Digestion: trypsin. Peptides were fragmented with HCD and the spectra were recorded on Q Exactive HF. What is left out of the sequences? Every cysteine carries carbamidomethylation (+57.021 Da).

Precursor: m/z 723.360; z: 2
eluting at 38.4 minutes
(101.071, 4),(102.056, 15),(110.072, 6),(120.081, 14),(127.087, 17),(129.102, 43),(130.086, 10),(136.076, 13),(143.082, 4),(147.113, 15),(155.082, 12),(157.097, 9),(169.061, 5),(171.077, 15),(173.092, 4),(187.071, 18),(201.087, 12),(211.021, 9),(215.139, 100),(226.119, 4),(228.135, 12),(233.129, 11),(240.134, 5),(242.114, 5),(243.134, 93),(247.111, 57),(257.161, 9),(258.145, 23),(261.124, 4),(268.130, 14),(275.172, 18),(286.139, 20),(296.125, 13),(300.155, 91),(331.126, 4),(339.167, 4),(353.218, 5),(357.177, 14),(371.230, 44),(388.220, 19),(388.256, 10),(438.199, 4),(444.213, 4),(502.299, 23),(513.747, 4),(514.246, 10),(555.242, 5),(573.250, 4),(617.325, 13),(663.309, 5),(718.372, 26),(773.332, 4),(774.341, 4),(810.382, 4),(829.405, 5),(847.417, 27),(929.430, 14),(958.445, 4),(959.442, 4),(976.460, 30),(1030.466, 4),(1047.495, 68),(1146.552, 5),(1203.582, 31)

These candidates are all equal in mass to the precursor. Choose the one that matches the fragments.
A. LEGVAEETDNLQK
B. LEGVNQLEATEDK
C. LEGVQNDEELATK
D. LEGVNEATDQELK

A

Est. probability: 99%
Identified fragments:
  147.113 y(1)
  275.172 y(2)
  388.256 y(3)
  502.299 y(4)
  617.325 y(5)
  718.372 y(6)
  847.417 y(7)
  976.460 y(8)
  1047.495 y(9)
  1203.582 y(11)
  243.134 b(2)
  300.155 b(3)
  129.102 y(1)-H2O
  130.086 y(1)-NH3
  257.161 y(2)-H2O
  258.145 y(2)-NH3
  371.230 y(3)-NH3
  958.445 y(8)-H2O
  1030.466 y(9)-NH3
  215.139 a(2)
  157.097 internal-GV
  169.061 internal-EG-H2O
  173.092 internal-AE-CO
  187.071 internal-EG
  201.087 internal-AE
  228.135 internal-NL
  268.130 internal-EGV-H2O
  286.139 internal-EGV
  331.126 internal-TDN
  357.177 internal-EGVA
  444.213 internal-TDNL
  101.071 Imm-Q
  102.056 Imm-E
  959.442 y(8)-H2O+i